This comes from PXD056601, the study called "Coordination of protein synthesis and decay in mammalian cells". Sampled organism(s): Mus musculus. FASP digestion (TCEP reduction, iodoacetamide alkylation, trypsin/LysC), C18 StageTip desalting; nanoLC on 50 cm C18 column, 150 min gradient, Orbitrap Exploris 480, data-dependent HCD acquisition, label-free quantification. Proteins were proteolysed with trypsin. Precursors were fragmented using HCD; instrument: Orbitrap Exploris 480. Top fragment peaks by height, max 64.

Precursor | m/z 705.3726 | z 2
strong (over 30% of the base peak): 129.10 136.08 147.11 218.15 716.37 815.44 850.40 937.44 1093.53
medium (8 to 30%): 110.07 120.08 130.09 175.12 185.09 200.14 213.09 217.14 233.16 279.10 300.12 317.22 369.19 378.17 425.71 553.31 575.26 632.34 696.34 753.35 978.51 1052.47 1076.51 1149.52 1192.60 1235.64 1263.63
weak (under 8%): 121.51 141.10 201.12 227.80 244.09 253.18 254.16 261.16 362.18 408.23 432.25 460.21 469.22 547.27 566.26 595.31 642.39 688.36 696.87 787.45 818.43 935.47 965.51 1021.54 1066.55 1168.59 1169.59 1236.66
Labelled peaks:
147.11 y_1 +K
218.15 y_2 +A
317.22 y_3 +V
432.25 y_4 +D
595.31 y_5 +Y
254.16 b_2 +RP
369.19 b_3 +D
553.31 b_5 +IA
716.37 b_6 +Y
815.44 b_7 +V
408.23 b_7(2+)
978.51 b_8 +Y
1093.53 b_9 +D
547.27 b_9(2+)
1192.60 b_10 +V
1263.63 b_11 +A
129.10 y_1-H2O
130.09 y_1-NH3
200.14 y_2-H2O
201.12 y_2-NH3
1076.51 b_9-NH3
1235.64 a_11
696.87 prec-NH3(2+)
185.09 int. PD-CO
213.09 int. PD
279.10 int. YD
378.17 int. VYD
136.08 immonium Y
Proposed sequence: RPDIAYVYDVAK
Estimated confidence: 99%
Modifications: none
Elemental formula: C65H100N16O19
Precursor mass error: -3.1 ppm
Intensity explained: 58%
Backbone bonds with an ion: 9 of 11
Protein's organism: Mus musculus